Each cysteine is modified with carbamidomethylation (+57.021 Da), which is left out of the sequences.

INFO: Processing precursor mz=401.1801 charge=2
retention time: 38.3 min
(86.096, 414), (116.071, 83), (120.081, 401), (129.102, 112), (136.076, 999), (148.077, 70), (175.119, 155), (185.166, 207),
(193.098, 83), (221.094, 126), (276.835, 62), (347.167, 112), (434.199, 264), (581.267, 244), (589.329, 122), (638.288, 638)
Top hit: YGFSGDR 0.99
Modified residues: none
Monoisotopic mass: 800.3453 Da
Share of listed intensity explained: 74%
Bonds covered: 5 of 6
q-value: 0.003
Order taken from the database: G5-D6
Assigned peaks: F immonium 120.081, Y immonium 136.076, y1 175.119, a2 193.098, b2 221.094, y3 347.167, y4 434.199, y5 581.267, y6 638.288

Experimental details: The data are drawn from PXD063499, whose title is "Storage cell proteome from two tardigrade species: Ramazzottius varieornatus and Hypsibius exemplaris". Organisms in this study: Ramazzottius varieornatus and Hypsibius exemplaris. Conditions of this sample: material: storage cells; treatment: starved 48 h. Protease: trypsin. Instrument = Orbitrap Exploris 480; fragmentation = HCD.